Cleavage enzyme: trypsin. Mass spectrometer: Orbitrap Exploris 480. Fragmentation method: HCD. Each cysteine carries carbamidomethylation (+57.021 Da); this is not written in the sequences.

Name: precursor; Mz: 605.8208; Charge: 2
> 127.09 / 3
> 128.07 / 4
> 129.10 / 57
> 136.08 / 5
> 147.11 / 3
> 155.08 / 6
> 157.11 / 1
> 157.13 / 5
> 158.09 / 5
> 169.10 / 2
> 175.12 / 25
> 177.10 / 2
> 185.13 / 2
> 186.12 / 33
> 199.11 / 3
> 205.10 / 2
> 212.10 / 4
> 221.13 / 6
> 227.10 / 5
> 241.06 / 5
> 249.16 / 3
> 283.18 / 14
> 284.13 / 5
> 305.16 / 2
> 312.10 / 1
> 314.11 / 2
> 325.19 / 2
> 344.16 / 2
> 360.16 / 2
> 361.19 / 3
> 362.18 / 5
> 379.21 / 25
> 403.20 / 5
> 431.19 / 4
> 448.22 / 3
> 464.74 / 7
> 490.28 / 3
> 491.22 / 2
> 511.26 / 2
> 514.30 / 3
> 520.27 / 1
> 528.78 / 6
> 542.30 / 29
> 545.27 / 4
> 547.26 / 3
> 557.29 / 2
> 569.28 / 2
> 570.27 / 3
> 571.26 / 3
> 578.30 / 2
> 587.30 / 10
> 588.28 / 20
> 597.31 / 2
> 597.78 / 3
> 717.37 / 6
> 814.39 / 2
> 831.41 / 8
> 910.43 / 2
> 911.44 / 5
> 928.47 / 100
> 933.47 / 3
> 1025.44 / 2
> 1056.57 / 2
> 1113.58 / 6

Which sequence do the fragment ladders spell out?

The precursor m/z of 605.8208 at charge 2+ translates to a neutral mass of 1209.627 Da.

The y series is read from the C-terminus and starts from water plus a proton (19.018):
y1 175.12: +156.10 = R
y ion 361.19: +186.07 = maybe W, or A + D, or E + G; order not shown
y ion 547.26: +186.07 = W
y ion 717.37: +170.11 = maybe A + V, or G + L/I; order not shown
y ion 831.41: +114.04 = N
y ion 928.47: +97.06 = P
y ion 1056.57: +128.10 = K
y ion 1113.58: +57.01 = G
The last y ion falls 97.05 short of MH+, which corresponds to P

b series | from N-terminus | start H+ (1.007):
b2 155.08: +154.07 = maybe G + P; order not shown
b3 283.18: +128.10 = K

Partial sequence: PGKPN[gap 170.11]W[gap 186.07]R.

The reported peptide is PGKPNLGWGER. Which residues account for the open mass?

170.11 = LG (calculated 170.106)
186.07 = GE (calculated 186.064)
Peptide mass: 1209.625 Da (calculated).

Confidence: very high, 99%
Assigned peaks:
127.09,a2
155.08,b2
157.11,y1-H2O
158.09,y1-NH3
175.12,y1
186.12,internal GK
212.10,internal PN
283.18,b3
325.19,internal PNL
361.19,y3
464.74,y8++
520.27,y9-NH3++
528.78,y9++
547.26,y4
557.29,y10++
597.31,precursor-NH3++
717.37,y6
814.39,y7-NH3
831.41,y7
911.44,y8-NH3
928.47,y8
1056.57,y9
1113.58,y10